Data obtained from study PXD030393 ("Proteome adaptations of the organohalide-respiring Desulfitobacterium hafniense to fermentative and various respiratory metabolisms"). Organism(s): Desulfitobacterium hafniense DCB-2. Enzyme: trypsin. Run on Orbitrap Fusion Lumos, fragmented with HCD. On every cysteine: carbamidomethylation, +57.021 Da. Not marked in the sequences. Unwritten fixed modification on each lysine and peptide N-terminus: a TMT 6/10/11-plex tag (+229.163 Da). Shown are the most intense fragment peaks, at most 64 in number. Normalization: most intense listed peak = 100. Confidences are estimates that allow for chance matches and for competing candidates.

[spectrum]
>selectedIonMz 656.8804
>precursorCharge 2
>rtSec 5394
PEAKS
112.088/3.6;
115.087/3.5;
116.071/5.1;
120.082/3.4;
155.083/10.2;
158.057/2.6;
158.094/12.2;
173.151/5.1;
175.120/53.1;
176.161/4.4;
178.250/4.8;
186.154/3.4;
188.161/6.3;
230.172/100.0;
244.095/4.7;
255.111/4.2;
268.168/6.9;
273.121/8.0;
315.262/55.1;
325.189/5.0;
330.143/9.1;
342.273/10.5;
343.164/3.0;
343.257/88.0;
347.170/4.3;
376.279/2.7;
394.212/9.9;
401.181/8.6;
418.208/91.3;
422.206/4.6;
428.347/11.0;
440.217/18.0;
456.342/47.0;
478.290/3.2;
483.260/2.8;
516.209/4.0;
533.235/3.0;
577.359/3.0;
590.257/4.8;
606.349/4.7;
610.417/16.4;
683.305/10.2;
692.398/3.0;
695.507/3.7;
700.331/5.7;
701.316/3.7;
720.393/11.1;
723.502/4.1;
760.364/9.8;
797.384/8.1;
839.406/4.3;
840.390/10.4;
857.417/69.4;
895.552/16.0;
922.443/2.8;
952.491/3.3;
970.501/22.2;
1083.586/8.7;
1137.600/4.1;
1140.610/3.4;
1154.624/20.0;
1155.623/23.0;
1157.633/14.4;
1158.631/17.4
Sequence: IIPGLGDAGDR
Posterior probability: 0.99
PTMs: only the fixed ones; Elemental formula: C54[13C]4H98N15[15N]O18; Calculated monoisotopic mass: 1311.7350 Da; Mass error: +8.6 ppm; Source protein: Uracil phosphoribosyltransferase (upp, B8FZ68); Protein positions: 194-204; Precursor neutral mass: 1311.746 Da; Residues whose order the peaks leave open: G9-D10
Interpreted peaks: y(1) 175.120; y(3) 347.170; y(4) 418.208; y(5) 533.235; y(6) 590.257; y(8) 760.364; y(9) 857.417; y(10) 970.501; b(1) 343.257; b(2) 456.342; b(4) 610.417; b(5) 723.502; b(7) 895.552; y(1)-NH3 158.094; y(2)-NH3 273.121; y(3)-NH3 330.143; y(4)-NH3 401.181; y(5)-NH3 516.209; y(9)-H2O 839.406; y(9)-NH3 840.390; y(10)-H2O 952.491; a(1) 315.262; a(2) 428.347; a(5) 695.507; int. PG 155.083; int. GDA 244.095; int. IPG 268.168; int. PGLG 325.189; int. GLGD 343.164; int. PGLGD 440.217; immonium R-NH3 112.088; cleaved tag 230.172